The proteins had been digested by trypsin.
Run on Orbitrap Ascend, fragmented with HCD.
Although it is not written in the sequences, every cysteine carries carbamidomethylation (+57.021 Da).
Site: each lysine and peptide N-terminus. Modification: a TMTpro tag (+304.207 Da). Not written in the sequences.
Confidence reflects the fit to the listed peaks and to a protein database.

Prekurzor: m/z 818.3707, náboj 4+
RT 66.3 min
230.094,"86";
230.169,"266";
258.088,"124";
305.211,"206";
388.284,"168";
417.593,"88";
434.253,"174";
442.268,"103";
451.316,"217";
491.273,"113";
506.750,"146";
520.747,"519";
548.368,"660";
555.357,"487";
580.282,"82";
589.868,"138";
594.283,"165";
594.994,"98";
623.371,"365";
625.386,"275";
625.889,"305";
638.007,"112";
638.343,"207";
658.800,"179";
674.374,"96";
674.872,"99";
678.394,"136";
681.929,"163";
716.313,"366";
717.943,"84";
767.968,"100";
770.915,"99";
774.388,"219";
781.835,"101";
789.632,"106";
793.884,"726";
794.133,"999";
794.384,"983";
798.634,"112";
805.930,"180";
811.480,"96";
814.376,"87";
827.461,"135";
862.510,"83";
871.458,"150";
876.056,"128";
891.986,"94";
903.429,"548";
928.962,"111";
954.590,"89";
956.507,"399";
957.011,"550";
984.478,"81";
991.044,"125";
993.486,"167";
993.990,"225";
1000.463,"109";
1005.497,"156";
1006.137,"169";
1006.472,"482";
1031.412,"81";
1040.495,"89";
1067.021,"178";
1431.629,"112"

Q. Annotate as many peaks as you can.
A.
| m/z | ion |
|---|---|
| 451.316 | y1 +K |
| 548.368 | y2 +P |
| 678.394 | y6^2 |
| 876.056 | y16^3 |
| 434.253 | b1 +E |
| 491.273 | b2 +G |
| 774.388 | b5 +PGE |
| 903.429 | b6 +E |
| 1040.495 | b7 +H |
| 520.747 | b7^2 |
| 594.283 | b8^2 +F |
| 658.800 | b9^2 +E |
| 1431.629 | b10 +D |
| 716.313 | b10^2 |
| 781.835 | b11^2 +M |
| 805.930 | y9-H3PO4^2 |
| 871.458 | y10-H3PO4^2 |
| 928.962 | y11-H3PO4^2 |
| 993.486 | y12-H3PO4^2 |
| 1067.021 | y13-H3PO4^2 |
| 1031.412 | b16-H3PO4^2 |
| 793.884 | precursor-H3PO4^4 |
| 305.211 | intact tag |
| 794.133 | precursor-H3PO4^4 iso1 |
| 794.384 | precursor-H3PO4^4 iso2 |
| 993.990 | y12-H3PO4^2 iso1 |

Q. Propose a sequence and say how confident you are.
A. EGPGEEHFEDMAS[Phospho]DEDMKPK
Probability: 99%

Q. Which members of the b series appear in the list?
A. b1, b2, b5, b6, b7, b8, b9, b10 and b11.